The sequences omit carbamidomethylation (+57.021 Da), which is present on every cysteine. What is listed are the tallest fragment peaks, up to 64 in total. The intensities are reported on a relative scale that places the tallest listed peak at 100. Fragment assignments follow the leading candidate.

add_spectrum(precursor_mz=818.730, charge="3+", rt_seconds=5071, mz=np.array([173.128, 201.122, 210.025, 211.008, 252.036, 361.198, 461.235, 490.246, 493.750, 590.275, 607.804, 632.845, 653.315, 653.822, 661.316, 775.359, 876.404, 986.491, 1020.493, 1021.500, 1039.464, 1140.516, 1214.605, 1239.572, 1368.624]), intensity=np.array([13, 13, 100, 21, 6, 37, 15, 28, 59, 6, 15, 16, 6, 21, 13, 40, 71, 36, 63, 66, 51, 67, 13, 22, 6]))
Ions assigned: 461.235 [y4], 590.275 [y5], 661.316 [y6], 775.359 [y7], 876.404 [y8], 1039.464 [y9], 1140.516 [y10], 1239.572 [y11], 1368.624 [y12], 201.122 [b2], 986.491 [b10], 493.750 [b10^2], 1214.605 [b12], 607.804 [b12^2], 173.128 [a2]
Proposed peptides: {"VTGSKVNGNEVEVTYTNAEGEQK as its M+1 isotope": "90%"}
Monoisotopic mass: 2452.1718 Da
Share of listed intensity explained: 55%
Bonds covered: 11 of 22
Residues whose order the peaks leave open: V1-T2, G3-E10, G20-K23

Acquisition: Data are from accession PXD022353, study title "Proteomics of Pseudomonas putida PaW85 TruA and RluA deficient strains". organism=Pseudomonas putida KT2440. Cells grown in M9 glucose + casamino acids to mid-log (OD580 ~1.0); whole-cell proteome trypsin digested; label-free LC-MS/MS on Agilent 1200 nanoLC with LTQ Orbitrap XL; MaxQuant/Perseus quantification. Sample details: strain: PaW85 (KT2440 isogenic); material: whole cells; genotype: wild type; medium: M9 glucose + casamino acids; time: mid-log phase. The protease here was trypsin. Acquired on LTQ Orbitrap XL.